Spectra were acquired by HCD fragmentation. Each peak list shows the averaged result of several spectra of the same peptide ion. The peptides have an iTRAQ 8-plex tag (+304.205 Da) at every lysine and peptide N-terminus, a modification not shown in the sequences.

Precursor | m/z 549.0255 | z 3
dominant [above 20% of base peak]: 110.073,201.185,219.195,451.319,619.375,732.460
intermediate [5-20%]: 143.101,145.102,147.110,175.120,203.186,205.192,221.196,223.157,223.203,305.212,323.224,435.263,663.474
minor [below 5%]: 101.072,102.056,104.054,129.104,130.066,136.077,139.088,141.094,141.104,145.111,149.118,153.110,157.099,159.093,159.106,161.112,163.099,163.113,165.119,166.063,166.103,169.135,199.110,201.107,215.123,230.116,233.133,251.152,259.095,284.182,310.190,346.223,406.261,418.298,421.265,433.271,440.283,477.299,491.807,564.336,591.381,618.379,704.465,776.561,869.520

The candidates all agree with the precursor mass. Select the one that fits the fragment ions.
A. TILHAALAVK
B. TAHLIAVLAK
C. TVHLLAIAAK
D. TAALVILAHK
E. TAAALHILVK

The answer is TAAALHILVK, option E. Count of matched b and y ions: 2 for A, 3 for B, 2 for C, 3 for D and 10 for E.

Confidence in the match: secure, 99%
Explained peaks:
imm H: 110.073
b5+: 732.460
b4+: 619.375
y1+: 451.319
b6++: 435.263
y3+: 663.474
cleaved tag: 305.212
int(LH-CO): 223.157
b2+: 477.299
int(LH): 251.152
y4+: 776.561
b7++: 491.807
b1+: 406.261
a5+: 704.465
b6+: 869.520
a4+: 591.381